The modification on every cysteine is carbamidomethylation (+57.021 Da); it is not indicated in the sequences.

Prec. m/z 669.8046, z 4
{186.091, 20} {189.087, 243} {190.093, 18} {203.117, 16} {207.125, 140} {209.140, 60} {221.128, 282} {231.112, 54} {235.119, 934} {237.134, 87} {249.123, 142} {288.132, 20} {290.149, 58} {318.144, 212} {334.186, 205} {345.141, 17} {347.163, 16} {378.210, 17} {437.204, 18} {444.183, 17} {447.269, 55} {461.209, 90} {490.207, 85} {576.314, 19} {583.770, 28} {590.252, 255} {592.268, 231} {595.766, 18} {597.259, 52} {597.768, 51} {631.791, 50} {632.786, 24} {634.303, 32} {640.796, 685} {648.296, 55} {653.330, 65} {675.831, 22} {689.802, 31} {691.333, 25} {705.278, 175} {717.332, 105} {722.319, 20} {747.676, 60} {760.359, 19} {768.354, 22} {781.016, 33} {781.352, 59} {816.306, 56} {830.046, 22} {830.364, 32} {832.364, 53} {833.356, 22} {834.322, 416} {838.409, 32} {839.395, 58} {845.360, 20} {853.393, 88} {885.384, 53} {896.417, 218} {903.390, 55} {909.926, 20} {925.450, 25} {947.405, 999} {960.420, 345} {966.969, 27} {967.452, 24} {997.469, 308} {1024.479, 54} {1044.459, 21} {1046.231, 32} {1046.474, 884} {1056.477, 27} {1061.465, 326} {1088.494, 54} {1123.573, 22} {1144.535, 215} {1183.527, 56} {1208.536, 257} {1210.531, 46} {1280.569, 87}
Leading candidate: STFTGADNIAM(ox)RDPHVIEDENGDR, firm
PTMs: oxidation on M11 | Elemental formula: C109H170N34O43S | Precursor error: +0.4 ppm | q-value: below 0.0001 | Protein match: Levansucrase (ftf, P11701) | Residues: 388-411 | Species: Streptococcus mutans | Order not shown by the fragments: S1-T2, G5-A6, D7-I9, A10-D13, D23-R24
Ion assignments: y8 = 947.405; internal PH = 235.119; y9 = 1046.474; y11^2+ = 640.796; y7 = 834.322; internal TF-CO = 221.128; y5 = 590.252; b2 = 189.087; y10^2+ = 592.268; b3-H2O = 318.144; internal PHV = 334.186; y6 = 705.278; internal TF = 249.123; internal PH-CO = 207.125; y4 = 461.209; y15-CH4SO^2+ = 853.393; y11 = 1280.569; internal HV = 237.134; internal AM(ox)RD = 490.207; internal HV-CO = 209.140; y21^3+ isotope = 781.352; y2 = 290.149; y7-H2O = 816.306; y10 = 1183.527; internal PHVI = 447.269; y4^2+ = 231.112; y18-CH4SO^2+ = 1024.479; y15^2+ = 885.384; y11-H2O^2+ = 631.791; y21^3+ = 781.016; b13-H2O^2+ = 689.802; y18^2+ = 1056.477; b12-NH3^2+ = 632.786; y22^3+ = 830.046; internal PHVIE = 576.314; b4 = 437.204; internal TGAD = 345.141; y4-NH3 = 444.183; y3 = 347.163

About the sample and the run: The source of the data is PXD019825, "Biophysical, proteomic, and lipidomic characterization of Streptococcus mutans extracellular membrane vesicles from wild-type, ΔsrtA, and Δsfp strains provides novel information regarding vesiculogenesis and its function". Species of origin: Streptococcus mutans serotype C. The sample: material: cytoplasmic membrane; medium: Terleckyj defined medium; genotype: srtA deletion. Proteins were cut into peptides with trypsin. Measured on Q Exactive HF.